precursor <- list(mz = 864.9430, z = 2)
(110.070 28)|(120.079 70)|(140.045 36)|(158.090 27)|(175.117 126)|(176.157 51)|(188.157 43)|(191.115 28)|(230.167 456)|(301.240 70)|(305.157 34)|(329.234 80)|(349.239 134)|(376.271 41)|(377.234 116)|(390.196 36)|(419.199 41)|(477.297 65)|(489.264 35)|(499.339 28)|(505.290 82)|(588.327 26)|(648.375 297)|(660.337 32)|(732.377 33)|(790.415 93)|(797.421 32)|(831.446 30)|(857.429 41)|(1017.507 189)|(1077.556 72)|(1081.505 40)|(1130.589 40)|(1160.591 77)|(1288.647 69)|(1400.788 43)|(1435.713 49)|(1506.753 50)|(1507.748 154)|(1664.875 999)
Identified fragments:
175.117  y1
648.375  y5
1077.556  y10
377.234  b1
505.290  b2
1081.505  b8
158.090  y1-NH3
305.157  y2-NH3
419.199  y3-NH3
1160.591  y11-CH4SO
1288.647  y12-CH4SO
588.327  b3-CH4SO
732.377  b5-CH4SO
831.446  b6-CH4SO
1017.507  b8-CH4SO
1130.589  b9-CH4SO
349.239  a1
477.297  a2
120.079  Imm-F
230.167  cleaved tag
Proposed peptide: (tmt)-FQM(ox)GSVADLVNFR (0.90)
Formula: C74[13C]4H122N19[15N]O22S
Matched intensity: 51%
Bonds covered: 5 of 12
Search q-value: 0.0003
Measured neutral mass: 1727.871 Da
Residues the ladder does not order: G4-D8, L9-F12

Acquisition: Sample organism: Nematostella vectensis. Sample details: material: decellularized mesoglea (extracellular matrix). The proteins had been digested by trypsin. MS instrument: Q Exactive.